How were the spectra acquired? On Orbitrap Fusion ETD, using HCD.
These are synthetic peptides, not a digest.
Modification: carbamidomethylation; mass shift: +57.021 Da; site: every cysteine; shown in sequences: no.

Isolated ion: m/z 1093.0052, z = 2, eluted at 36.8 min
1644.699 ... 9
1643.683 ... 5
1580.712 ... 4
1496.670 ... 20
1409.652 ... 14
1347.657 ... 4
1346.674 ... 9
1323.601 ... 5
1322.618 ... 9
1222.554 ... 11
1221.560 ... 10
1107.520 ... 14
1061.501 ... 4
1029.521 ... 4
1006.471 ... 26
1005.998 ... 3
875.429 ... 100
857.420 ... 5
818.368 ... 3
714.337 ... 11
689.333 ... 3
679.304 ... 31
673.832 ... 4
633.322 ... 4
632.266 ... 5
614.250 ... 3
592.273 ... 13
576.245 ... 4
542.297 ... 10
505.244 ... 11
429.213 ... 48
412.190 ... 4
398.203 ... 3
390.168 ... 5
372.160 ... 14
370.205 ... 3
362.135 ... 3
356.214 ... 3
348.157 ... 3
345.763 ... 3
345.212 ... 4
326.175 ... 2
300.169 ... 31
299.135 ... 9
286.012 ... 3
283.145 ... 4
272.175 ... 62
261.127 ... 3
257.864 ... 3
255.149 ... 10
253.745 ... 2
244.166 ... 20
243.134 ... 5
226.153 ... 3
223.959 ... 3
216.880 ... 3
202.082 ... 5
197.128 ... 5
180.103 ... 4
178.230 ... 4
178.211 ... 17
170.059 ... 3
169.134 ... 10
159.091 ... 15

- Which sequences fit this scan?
  WIEIM(+15.99)SSTNTMPVSSCTPK
Confidence in the match: 0.99

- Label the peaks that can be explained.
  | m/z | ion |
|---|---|
| 875.429 | y8 |
| 272.175 | a2 |
| 429.213 | b3 |
| 679.304 | y6 |
| 300.169 | b2 |
| 1006.471 | y9 |
| 1496.670 | y14 |
| 244.166 | y2 |
| 159.091 | imm W |
| 372.160 | int. EIM(+15.99)-H2O |
| 1107.520 | y10 |
| 1409.652 | y13 |
| 592.273 | y5 |
| 1222.554 | y11 isotope |
| 505.244 | y4 |
| 169.134 | int. PV-CO |
| 1221.560 | y11 |
| 542.297 | b4 |
| 1322.618 | y12 |
| 1323.601 | y12 isotope |
| 632.266 | int. PVSSCT |
| 197.128 | int. PV |
| 857.420 | y8-H2O |
| 390.168 | int. EIM(+15.99) |
| 243.134 | int. IE |
| 345.212 | y3 |
| 261.127 | int. IM(+15.99) |
| 348.157 | int. IM(+15.99)S |
| 689.333 | b5 |
| 226.153 | y2-H2O |
| 356.214 | int. IEI |